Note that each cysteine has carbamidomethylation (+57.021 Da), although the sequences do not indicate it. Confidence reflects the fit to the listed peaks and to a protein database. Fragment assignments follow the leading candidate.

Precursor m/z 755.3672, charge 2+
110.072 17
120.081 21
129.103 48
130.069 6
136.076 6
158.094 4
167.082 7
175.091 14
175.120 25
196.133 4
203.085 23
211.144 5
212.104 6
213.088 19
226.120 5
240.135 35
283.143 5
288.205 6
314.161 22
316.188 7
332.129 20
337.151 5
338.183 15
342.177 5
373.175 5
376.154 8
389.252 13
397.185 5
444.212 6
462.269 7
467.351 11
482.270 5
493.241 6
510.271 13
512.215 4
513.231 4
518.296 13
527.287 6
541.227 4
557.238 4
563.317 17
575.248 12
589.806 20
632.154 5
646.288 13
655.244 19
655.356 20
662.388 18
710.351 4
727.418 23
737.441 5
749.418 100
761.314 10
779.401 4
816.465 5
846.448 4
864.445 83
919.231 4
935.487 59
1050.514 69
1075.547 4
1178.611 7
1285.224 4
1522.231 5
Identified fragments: 175.120 is y1, 288.205 is y2, 462.269 is y4, 563.317 is y5, 662.388 is y6, 749.418 is y7, 864.445 is y8, 935.487 is y9, 1050.514 is y10, 1178.611 is y11, 589.806 is y11++, 203.085 is b2, 332.129 is b3, 575.248 is b5, 646.288 is b6, 761.314 is b7, 158.094 is y1-NH3, 557.238 is b5-H2O, 175.091 is a2, 373.175 is internal EKD, 444.212 is internal AEKD
Shortlist:
- MAEKDAN(deam)SVTSSLR - confident, 99%
Modifications: deamidation on N7 | Calculated monoisotopic mass: 1508.7141 Da | Backbone bonds with an ion: 11 of 13 | Species: Homo sapiens | Observed mass: 1508.720 Da | Order not shown by the fragments: M1-A2

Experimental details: Origin (species): Homo sapiens. The data were collected using HCD fragmentation.